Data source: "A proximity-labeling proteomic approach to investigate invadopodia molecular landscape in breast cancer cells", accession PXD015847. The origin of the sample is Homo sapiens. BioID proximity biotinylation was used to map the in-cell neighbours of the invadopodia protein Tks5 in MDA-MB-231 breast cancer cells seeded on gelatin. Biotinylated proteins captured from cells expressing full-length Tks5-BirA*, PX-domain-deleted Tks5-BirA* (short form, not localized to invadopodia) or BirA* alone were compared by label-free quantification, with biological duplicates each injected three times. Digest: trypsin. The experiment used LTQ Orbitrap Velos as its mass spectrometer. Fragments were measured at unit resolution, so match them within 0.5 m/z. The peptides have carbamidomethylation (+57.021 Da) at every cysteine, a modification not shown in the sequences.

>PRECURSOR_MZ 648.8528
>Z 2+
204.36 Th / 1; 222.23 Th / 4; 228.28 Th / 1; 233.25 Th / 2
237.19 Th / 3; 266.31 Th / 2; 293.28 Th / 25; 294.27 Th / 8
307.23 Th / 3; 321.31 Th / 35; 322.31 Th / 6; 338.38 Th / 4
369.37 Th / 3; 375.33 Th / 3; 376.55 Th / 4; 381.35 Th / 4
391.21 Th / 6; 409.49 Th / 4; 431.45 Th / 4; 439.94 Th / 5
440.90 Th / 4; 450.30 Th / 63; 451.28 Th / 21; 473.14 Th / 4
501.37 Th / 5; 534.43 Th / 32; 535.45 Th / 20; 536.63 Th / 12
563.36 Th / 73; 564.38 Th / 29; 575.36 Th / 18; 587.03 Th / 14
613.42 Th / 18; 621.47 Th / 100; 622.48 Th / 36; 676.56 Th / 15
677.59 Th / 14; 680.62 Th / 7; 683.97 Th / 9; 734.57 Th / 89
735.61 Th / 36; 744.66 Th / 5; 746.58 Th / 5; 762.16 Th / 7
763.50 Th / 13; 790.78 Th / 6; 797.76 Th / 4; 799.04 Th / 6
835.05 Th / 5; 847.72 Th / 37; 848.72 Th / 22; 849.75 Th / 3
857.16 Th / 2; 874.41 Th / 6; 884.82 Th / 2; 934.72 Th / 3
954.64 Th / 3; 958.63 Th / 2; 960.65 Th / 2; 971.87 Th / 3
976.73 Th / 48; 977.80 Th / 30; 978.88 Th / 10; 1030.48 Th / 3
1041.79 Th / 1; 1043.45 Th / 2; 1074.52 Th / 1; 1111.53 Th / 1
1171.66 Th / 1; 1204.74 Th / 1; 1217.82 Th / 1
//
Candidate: (+26)-FFEILSPVYR
Probability correct: 0.85
Alternative assignments: none found
PTMs: an acetaldehyde adduct on the N-terminus
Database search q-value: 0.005
Protein match: Focal adhesion kinase 1 (PTK2, Q05397)
Protein positions: 243-252
Species: Homo sapiens
Neutral mass: 1295.691 Da
Order not shown by the fragments: F1-F2, P7-V8, Y9-R10
Annotation: {"338.38": "y(2)", "534.43": "y(4)", "621.47": "y(5)", "734.57": "y(6)", "847.72": "y(7)", "976.73": "y(8)", "321.31": "b(2)", "450.30": "b(3)", "563.36": "b(4)", "676.56": "b(5)", "763.50": "b(6)", "958.63": "y(8)-H2O", "293.28": "a(2)", "451.28": "b(3) iso1", "564.38": "b(4) iso1", "622.48": "y(5) iso1", "735.61": "y(6) iso1", "848.72": "y(7) iso1", "977.80": "y(8) iso1"}